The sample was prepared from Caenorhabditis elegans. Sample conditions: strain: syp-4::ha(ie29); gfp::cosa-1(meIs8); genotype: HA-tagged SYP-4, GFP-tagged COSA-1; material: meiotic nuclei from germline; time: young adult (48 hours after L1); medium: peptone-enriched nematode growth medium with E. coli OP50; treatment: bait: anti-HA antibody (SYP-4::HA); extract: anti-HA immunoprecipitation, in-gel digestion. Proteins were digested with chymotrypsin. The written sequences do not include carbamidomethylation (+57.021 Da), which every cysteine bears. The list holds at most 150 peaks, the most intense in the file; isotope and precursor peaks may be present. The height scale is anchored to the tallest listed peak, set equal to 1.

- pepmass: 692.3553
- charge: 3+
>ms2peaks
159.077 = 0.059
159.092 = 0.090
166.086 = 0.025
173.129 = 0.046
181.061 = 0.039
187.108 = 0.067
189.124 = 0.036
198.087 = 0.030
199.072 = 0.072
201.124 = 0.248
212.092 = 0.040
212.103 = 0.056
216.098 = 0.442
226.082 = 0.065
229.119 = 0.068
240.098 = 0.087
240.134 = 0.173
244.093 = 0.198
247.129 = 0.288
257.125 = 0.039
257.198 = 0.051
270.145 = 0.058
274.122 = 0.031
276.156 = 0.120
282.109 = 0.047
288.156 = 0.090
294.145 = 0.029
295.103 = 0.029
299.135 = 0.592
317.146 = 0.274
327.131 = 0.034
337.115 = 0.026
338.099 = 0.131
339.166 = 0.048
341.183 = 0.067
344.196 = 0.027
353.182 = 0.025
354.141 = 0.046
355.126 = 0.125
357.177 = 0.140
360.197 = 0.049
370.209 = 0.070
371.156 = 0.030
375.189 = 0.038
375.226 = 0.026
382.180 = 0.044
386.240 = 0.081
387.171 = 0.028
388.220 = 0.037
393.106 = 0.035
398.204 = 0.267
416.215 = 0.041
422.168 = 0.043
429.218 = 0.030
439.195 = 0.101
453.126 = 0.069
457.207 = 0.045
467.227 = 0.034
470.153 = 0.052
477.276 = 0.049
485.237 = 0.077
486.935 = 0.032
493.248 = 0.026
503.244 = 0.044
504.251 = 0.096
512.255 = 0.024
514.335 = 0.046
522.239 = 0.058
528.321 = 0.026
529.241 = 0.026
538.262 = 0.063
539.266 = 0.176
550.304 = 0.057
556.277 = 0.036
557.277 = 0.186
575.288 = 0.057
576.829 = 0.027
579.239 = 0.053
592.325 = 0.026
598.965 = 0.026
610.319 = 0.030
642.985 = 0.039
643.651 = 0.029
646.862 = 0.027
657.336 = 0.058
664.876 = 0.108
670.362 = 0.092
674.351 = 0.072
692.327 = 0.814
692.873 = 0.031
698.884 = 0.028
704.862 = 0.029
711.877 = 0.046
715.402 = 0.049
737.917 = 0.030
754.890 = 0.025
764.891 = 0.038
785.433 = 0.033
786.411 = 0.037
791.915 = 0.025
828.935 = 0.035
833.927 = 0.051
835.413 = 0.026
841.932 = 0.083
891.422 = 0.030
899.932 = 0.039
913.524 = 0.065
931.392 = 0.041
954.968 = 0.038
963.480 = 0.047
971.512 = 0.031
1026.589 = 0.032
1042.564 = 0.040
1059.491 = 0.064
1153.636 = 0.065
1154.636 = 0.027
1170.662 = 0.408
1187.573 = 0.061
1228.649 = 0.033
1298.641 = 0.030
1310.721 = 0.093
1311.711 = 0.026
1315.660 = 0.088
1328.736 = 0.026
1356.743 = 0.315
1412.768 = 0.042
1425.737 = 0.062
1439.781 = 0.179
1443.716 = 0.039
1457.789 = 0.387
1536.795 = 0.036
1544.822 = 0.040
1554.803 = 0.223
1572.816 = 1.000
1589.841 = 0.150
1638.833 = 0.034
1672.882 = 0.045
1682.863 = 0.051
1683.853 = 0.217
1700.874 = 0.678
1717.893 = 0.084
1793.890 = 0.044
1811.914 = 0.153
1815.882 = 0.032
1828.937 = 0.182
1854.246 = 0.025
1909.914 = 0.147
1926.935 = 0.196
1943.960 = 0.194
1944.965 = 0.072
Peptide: KEKKKREGADWTDQQDL, secure
Modifications: none | Elemental formula: C88H143N27O31 | Precursor mass error: -0.1 ppm | Protein's organism: Caenorhabditis elegans | Cleavage: one end was not made by the enzyme
Labelled peaks: {"247.13": "y2", "375.19": "y3", "503.24": "y4", "386.24": "b3", "514.34": "b4", "528.32": "b9(2+)", "1170.66": "b10", "1356.74": "b11", "1457.79": "b12", "1572.82": "b13", "1700.87": "b14", "1828.94": "b15", "1943.96": "b16", "229.12": "y2-H2O", "357.18": "y3-H2O", "485.24": "y4-H2O", "240.13": "b2-H2O", "1153.64": "b10-NH3", "576.83": "b10-H2O(2+)", "670.36": "b11-NH3(2+)", "1439.78": "b12-H2O", "1554.80": "b13-H2O", "1682.86": "b14-H2O", "1683.85": "b14-NH3", "841.93": "b14-H2O(2+)", "1811.91": "b15-NH3", "1926.94": "b16-NH3", "963.48": "b16-H2O(2+)", "1544.82": "a13", "1672.88": "a14", "216.10": "DQ-CO internal", "244.09": "DQ internal", "257.13": "QQ internal", "257.20": "KK internal", "159.09": "imm W", "1154.64": "b10-NH3 isotope", "1944.97": "b16 isotope"}